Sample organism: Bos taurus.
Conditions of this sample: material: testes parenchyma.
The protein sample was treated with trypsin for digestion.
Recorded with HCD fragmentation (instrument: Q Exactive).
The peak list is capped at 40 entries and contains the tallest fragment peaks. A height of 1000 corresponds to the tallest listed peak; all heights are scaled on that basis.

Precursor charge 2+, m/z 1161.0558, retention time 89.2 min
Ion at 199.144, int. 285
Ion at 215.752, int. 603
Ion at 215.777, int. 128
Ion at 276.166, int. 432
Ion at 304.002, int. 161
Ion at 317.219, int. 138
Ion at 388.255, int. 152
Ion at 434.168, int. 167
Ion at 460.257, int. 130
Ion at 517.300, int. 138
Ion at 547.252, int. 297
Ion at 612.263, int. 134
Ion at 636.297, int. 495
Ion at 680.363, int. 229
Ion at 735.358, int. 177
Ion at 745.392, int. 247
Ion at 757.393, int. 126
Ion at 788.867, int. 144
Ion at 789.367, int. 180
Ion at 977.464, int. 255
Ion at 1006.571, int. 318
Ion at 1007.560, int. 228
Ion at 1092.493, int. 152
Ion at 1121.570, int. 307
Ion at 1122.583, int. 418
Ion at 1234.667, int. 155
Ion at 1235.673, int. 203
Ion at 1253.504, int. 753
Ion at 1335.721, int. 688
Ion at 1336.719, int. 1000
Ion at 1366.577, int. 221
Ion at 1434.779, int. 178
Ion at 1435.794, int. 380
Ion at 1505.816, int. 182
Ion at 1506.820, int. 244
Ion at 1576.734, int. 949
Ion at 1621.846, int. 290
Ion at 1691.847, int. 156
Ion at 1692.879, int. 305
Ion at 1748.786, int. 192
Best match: VVIGGFGDPLIC(+57.02)DN(+0.98)QVSTGDTR
Conf.: very low
Alternatives: VVIGGFGDPLIC(+57.02)DNQ(+0.98)VSTGDTR (very low)
Same sequence; the site is what is uncertain.
Explained peaks (best match): 1576.734 y14, 1253.504 y11, 636.297 y6, 276.166 y2, 199.144 b2, 745.392 b8, 1366.577 y12, 1748.786 y16, 789.367 y14 2+ 13C, 735.358 y7, 788.867 y14 2+